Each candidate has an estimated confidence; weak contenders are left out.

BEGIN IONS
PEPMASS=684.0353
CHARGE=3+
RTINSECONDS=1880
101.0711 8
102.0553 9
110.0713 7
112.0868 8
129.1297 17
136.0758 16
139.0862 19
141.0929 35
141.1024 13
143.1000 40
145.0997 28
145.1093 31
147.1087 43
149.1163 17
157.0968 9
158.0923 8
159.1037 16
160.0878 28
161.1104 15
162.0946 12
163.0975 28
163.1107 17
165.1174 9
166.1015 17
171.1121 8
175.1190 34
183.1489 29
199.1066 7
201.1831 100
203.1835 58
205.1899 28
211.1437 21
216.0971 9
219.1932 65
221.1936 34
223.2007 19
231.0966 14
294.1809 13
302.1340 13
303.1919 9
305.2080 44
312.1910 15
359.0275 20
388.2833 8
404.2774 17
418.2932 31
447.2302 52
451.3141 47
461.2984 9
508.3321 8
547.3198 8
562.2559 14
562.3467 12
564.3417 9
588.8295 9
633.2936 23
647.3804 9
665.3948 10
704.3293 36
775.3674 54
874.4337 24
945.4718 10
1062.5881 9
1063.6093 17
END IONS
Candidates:
- MK(itraq8)TPLTEAVAAADSQGR - 0.99
Modifications: an iTRAQ 8-plex tag on K2 | Chemical formula: C79[13C]7H148N25[15N]O29S | Theoretical neutral mass: 2049.0831 Da | Error: +0.5 ppm | Share of listed intensity explained: 26% | Cleavages seen: 10 of 16 | Organism: Microcystis aeruginosa | Precursor neutral mass: 2049.084 Da | Stretches of unproven order: M1-K2, P4-E7, S14-G16
Matched peaks: 101.0711 [Q immonium] | 102.0553 [E immonium] | 112.0868 [R-NH3 immonium] | 158.0923 [y1-NH3] | 175.1190 [y1] | 294.1809 [TPL-H2O internal] | 302.1340 [TEA internal] | 312.1910 [TPL internal] | 447.2302 [y4] | 547.3198 [b2-NH3] | 562.2559 [y5] | 564.3417 [b2] | 588.8295 [b8^2+] | 633.2936 [y6] | 647.3804 [b3-H2O] | 665.3948 [b3] | 704.3293 [y7] | 775.3674 [y8] | 874.4337 [y9] | 945.4718 [y10]

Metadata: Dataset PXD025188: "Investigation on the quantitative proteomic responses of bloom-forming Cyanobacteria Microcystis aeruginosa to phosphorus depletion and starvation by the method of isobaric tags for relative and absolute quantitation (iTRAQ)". The sample material stems from Microcystis aeruginosa. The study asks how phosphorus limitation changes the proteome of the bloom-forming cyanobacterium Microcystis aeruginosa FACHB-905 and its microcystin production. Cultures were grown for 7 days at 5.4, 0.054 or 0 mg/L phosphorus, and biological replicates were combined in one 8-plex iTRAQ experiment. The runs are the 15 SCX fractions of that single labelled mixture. Sample conditions: strain: FACHB-905; material: cells; medium: BG-11 with varied phosphorus; time: 7 days; mixed conditions: phosphorus 5.4 mg/L (2 replicates), 0.054 mg/L (3 replicates), 0 mg/L (3 replicates); fraction: SCX fraction 8. The proteins underwent trypsin digestion. The instrument was Q Exactive HF, and the fragmentation method was HCD.